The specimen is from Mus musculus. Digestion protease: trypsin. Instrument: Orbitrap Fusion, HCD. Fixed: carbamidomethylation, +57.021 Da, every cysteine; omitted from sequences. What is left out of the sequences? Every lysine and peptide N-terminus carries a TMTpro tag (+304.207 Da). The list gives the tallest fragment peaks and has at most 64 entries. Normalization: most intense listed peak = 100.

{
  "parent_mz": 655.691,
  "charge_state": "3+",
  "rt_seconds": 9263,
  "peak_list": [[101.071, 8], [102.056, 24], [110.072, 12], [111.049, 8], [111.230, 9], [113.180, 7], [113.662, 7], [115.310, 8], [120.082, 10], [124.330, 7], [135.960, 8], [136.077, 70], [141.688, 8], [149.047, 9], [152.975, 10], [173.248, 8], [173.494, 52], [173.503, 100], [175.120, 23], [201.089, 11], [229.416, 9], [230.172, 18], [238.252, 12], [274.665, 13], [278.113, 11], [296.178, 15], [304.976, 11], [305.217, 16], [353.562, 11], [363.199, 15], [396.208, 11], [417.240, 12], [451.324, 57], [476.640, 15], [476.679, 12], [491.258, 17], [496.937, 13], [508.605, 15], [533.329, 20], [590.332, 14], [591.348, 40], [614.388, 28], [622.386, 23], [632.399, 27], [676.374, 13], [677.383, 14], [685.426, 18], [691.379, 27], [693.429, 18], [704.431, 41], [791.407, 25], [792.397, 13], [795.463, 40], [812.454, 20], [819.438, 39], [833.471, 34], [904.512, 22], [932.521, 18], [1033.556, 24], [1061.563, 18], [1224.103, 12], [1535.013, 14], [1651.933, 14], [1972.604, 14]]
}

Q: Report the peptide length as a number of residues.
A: Residue count: 15.

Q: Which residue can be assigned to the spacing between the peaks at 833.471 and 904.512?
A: Gap 71.041: alanine (A), residue mass 71.037.

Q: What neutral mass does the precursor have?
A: 1964.051 Da, i.e. (m/z − 1.00728) × 3.

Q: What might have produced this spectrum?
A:
1) QSALEAELQTVQTSR (99%)

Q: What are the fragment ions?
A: Q immonium = 101.071; E immonium = 102.056; y1 = 175.120; intact tag = 305.217; y3 = 363.199; y4 = 491.258; y5 = 590.332; b3 = 591.348; y6 = 691.379; b4 = 704.431; y7 = 819.438; b5 = 833.471; b6 = 904.512; y8 = 932.521; b7 = 1033.556; y9 = 1061.563

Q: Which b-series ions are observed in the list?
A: b3, b4, b5, b6 and b7.

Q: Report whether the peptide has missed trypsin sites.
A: No, none.